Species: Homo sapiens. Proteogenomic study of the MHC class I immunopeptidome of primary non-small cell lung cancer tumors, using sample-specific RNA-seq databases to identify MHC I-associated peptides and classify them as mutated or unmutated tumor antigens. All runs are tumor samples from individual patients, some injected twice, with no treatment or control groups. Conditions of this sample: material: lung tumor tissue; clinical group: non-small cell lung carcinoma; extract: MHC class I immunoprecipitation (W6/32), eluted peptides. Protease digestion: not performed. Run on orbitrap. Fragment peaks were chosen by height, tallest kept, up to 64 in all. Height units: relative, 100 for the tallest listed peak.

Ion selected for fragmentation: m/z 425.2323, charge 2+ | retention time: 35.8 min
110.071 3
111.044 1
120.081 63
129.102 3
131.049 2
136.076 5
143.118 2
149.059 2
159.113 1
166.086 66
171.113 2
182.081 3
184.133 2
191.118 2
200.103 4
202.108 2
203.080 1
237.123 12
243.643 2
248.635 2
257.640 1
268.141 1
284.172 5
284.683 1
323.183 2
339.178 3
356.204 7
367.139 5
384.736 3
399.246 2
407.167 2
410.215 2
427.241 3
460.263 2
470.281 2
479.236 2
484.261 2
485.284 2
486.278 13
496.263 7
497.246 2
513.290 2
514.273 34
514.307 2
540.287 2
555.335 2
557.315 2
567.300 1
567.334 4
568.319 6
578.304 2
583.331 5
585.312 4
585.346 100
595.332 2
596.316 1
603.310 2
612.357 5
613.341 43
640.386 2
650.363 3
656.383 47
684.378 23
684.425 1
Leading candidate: AQRASVAF
Estimated probability: 99%
PTMs: none | Matched intensity: 82% | Backbone bonds with an ion: 6 of 7 | Protein: Exosome complex exonuclease RRP44 (DIS3, Q9Y2L1) | Position in protein: 827-834 | Taxon: Homo sapiens | Residues the ladder does not order: A1-Q2
Interpreted peaks: {"a6": 585.35, "y1": 166.09, "immonium F": 120.08, "a7": 656.38, "b6": 613.34, "b5": 514.27, "b7": 684.38, "a5": 486.28, "y2": 237.12, "b3": 356.20, "b5-H2O": 496.26, "b2": 200.10, "b3-NH3": 339.18, "b4": 427.24, "y6": 650.36, "b5-NH3": 497.25, "b6-H2O": 595.33, "b4-NH3": 410.22, "b5-H2O 2+": 248.64, "internal VA": 171.11, "internal VA-CO": 143.12, "a4": 399.25, "b5 2+": 257.64, "b6-NH3": 596.32}